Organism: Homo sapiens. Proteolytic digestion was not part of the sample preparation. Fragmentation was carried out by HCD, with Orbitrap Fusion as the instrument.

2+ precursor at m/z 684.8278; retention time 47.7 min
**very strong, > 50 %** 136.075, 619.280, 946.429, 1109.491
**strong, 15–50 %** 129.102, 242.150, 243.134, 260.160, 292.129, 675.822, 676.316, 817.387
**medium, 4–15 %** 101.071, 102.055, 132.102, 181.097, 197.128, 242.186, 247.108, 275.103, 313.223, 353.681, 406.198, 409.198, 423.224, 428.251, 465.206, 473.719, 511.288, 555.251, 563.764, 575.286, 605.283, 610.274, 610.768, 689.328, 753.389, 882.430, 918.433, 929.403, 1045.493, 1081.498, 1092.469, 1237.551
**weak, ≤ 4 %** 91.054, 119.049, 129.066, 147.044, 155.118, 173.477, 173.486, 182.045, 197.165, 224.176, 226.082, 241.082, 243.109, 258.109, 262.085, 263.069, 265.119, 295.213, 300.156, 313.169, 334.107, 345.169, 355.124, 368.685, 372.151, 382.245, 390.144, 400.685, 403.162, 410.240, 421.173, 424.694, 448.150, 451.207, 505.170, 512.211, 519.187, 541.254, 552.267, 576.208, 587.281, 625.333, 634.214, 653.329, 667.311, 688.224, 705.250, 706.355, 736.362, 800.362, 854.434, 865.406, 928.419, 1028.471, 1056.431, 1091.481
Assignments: y1 132.102, y2 260.160, y3 423.224, y4 552.267, y8 1056.431, b2 242.186, b3 313.223, b4 428.251, b5 575.286, b6 689.328, b6++ 345.169, b7 817.387, b7++ 409.198, b8 946.429, b8++ 473.719, b9 1109.491, b9++ 555.251, b10 1237.551, b10++ 619.280, y2-H2O 242.150, y2-NH3 243.134, y3-NH3 406.198, b2-H2O 224.176, b3-H2O 295.213, b4-H2O 410.240, b5-CH4SO 511.288, b6-CH4SO 625.333, b7-CH4SO 753.389, b7-NH3 800.362, b7-NH3++ 400.685, b8-CH4SO 882.430, b8-H2O 928.419, b8-NH3 929.403, b8-NH3++ 465.206, b9-CH4SO 1045.493, b9-H2O 1091.481, b9-NH3 1092.469, b10-H2O++ 610.274, b10-NH3++ 610.768, a8 918.433, a9 1081.498, prec-H2O++ 675.822, prec-NH3++ 676.316, internal NQ 243.109, internal QE 258.109, internal M(ox)N 262.085, internal DM(ox) 263.069, internal YQ 292.129, internal LAD 300.156, internal ADM(ox) 334.107, internal NQE 372.151, internal M(ox)NQ 390.144, internal QEY-H2O 403.162, internal QEY 421.173, internal ADM(ox)N 448.150, internal DM(ox)NQ 505.170, internal M(ox)NQE 519.187, imm(Q) 101.071, imm(E) 102.055, imm(Y) 136.075
Best candidate: KLADM(ox)NQEYQL - 0.99
Chemical formula: C58H93N15O21S; Monoisotopic mass: 1367.6391 Da; Bond coverage: 9 of 10; Observed mass: 1367.641 Da; Residues the ladder does not order: K1-L2